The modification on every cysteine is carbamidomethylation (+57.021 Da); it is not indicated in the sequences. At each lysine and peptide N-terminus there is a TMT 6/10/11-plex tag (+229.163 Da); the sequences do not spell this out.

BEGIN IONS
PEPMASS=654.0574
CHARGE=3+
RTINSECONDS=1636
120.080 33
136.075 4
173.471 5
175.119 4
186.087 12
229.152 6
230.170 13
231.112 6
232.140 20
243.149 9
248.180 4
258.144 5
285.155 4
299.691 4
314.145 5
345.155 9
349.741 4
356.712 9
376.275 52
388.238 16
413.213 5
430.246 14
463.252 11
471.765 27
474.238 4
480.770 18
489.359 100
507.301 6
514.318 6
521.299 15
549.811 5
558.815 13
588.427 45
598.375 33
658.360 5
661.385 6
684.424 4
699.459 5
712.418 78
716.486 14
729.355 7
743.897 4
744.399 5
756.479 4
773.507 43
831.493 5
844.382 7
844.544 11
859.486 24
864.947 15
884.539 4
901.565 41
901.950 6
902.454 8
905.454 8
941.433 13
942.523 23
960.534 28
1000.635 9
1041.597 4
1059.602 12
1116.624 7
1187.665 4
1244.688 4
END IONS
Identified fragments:
- y1 +K, 376.275
- y2 +I, 489.359
- y3 +V, 588.427
- y4 +Q, 716.486
- y5 +G, 773.507
- y6 +A, 844.544
- y7 +G, 901.565
- y8 +V, 1000.635
- b2 +GT, 388.238
- b4 +PL, 598.375
- b5 +N, 712.418
- b6 +F, 859.486
- b7 +T, 960.534
- b8 +V, 1059.602
- b9 +G, 1116.624
- b10 +A, 1187.665
- b11 +G, 1244.688
- y4-NH3, 699.459
- y5-NH3, 756.479
- y7-NH3, 884.539
- b7-H2O, 942.523
- b8-H2O, 1041.597
- a5, 684.424
- a6, 831.493
- internal-GQ, 186.087
- internal-TVG, 258.144
- internal-GQV, 285.155
- internal-GAGQ, 314.145
- Imm-F, 120.080
- whole tag, 230.170
Peptide call: GTPLNFTVGAGQVIK (99%)
Monoisotopic mass: 1959.1559 Da
Share of listed intensity explained: 69%
Cleavages seen: 12 of 14
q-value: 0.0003
Precursor neutral mass: 1959.150 Da

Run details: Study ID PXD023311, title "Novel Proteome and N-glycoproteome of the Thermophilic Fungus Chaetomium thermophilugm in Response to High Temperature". The analysed material came from Thermochaetoides thermophila. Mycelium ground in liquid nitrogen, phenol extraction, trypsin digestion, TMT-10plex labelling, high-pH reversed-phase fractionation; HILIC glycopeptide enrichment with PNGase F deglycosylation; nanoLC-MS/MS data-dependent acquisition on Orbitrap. Sample conditions: strain: CGMCC 3.17990; material: mycelium; medium: CCM medium; time: 3 days growth; temperature: 30, 50 and 55 °C mixed in one TMT set; fraction: 7. Proteolytic enzyme: trypsin. Acquisition details: instrument Q Exactive Plus, fragmentation HCD.